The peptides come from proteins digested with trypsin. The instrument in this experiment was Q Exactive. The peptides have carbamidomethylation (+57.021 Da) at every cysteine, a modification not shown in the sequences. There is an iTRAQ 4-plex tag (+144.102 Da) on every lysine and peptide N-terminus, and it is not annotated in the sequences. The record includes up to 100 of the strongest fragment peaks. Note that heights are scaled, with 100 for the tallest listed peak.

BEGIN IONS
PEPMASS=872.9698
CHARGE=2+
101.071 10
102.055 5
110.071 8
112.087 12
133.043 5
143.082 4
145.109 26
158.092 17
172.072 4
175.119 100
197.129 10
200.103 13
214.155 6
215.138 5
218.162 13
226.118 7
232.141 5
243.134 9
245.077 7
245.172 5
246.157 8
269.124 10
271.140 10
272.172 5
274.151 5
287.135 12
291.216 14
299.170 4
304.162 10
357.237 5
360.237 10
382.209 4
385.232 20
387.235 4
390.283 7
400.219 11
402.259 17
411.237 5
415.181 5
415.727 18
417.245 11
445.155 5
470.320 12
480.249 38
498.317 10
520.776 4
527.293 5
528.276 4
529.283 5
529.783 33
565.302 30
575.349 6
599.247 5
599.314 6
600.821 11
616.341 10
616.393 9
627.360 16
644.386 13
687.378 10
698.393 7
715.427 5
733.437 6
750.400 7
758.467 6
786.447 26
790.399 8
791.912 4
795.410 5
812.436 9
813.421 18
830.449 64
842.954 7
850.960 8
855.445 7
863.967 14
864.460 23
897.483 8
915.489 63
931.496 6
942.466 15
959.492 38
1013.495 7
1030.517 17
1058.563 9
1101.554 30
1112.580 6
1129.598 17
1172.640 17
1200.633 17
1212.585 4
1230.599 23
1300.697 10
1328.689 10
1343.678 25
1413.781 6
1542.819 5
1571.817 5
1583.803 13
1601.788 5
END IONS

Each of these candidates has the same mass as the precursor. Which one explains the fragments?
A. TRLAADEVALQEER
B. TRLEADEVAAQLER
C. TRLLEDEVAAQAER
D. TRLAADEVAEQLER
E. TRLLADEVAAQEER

Choice B, TRLEADEVAAQLER.

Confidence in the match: 99%
Fragment ions: 175.12 -> y1, 304.16 -> y2, 417.25 -> y3, 616.34 -> y5, 687.38 -> y6, 786.45 -> y7, 915.49 -> y8, 1030.52 -> y9, 1101.55 -> y10, 1230.60 -> y11, 1343.68 -> y12, 750.40 -> y13^2, 246.16 -> b1, 402.26 -> b2, 644.39 -> b4, 715.43 -> b5, 830.45 -> b6, 959.49 -> b7, 480.25 -> b7^2, 1058.56 -> b8, 529.78 -> b8^2, 1129.60 -> b9, 565.30 -> b9^2, 1200.63 -> b10, 600.82 -> b10^2, 1328.69 -> b11, 158.09 -> y1-17, 287.14 -> y2-17, 400.22 -> y3-17, 527.29 -> y4-18, 528.28 -> y4-17, 599.31 -> y5-17, 897.48 -> y8-18, 1013.50 -> y9-17, 1212.59 -> y11-18, 385.23 -> b2-17, 498.32 -> b3-17, 627.36 -> b4-17, 698.39 -> b5-17, 812.44 -> b6-18, 813.42 -> b6-17, 942.47 -> b7-17, 520.78 -> b8-18^2, 1112.58 -> b9-17, 218.16 -> a1, 616.39 -> a4, 931.50 -> a7, 1172.64 -> a10, 1300.70 -> a11, 863.97 -> precursor-18^2, 864.46 -> precursor-17^2, 143.08 -> internal-AA, 200.10 -> internal-AQ, 215.14 -> internal-LE-28, 243.13 -> internal-LE, 245.08 -> internal-DE, 271.14 -> internal-AAQ, 415.18 -> internal-ADEV, 445.16 -> internal-EADE, 101.07 -> Imm-Q, 102.06 -> Imm-E, 112.09 -> Imm-R-17, 145.11 -> whole tag